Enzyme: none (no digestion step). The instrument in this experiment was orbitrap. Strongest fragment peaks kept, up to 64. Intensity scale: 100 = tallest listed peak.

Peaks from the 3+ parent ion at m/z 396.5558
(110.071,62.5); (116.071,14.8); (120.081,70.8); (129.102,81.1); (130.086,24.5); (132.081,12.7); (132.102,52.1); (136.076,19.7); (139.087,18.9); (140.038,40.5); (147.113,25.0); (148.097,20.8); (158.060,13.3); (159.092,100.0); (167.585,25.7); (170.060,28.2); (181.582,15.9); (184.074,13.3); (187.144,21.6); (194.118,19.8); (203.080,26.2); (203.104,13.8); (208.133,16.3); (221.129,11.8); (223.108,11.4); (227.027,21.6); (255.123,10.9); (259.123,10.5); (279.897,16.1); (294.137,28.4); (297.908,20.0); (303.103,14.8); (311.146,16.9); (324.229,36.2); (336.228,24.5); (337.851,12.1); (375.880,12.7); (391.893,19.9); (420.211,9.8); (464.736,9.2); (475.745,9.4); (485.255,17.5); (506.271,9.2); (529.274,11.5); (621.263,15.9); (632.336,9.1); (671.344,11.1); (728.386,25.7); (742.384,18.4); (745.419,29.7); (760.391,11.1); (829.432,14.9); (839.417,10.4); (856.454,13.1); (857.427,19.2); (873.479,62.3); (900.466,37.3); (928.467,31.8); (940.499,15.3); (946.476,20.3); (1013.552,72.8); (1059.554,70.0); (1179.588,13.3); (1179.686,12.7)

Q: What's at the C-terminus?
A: It is leucine or isoleucine (L/I).

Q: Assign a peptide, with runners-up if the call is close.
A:
  KWQERKEAL - confident, 99%

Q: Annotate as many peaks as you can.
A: immonium W (159.092), y8 (1059.554), y7 (873.479), y1 (132.102), y6 (745.419), b5 (728.386), y7-17 (856.454)

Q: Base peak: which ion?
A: Ion immonium W is the peak at m/z 159.092: the immonium ion of tryptophan.

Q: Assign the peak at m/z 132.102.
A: The ion observed at m/z 132.102 is y1. It represents the last residue (L), charge 1+.

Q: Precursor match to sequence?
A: The expected m/z is 396.5559, making the error -0.2 ppm.

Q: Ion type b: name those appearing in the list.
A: b5.